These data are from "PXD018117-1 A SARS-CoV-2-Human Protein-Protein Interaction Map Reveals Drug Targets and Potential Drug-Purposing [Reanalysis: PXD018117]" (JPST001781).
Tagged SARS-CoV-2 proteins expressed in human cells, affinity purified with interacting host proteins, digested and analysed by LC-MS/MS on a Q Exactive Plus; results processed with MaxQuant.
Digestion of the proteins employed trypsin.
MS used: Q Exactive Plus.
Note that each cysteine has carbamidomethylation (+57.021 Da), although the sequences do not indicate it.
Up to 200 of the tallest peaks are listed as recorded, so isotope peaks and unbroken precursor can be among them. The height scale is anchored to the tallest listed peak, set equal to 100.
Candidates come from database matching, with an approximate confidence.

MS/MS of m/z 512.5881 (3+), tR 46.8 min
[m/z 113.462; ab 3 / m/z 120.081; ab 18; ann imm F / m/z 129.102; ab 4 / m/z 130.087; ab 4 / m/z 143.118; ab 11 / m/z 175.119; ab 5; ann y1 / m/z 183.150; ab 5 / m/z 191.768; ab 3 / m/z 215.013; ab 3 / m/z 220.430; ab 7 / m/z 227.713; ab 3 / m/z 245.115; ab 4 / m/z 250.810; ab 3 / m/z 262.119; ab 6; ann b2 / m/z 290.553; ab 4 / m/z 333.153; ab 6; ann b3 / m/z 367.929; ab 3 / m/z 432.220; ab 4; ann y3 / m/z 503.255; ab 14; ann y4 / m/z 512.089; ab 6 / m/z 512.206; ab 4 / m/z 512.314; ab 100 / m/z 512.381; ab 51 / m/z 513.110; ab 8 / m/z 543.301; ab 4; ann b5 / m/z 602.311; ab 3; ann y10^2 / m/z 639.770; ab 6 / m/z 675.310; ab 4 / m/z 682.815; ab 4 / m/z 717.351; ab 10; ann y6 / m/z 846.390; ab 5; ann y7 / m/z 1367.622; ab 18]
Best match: NFAPIFEDVAQER [99%]
Calculated mass: 1534.7416 Da; Mass error: +0.6 ppm; Intensity explained: 23%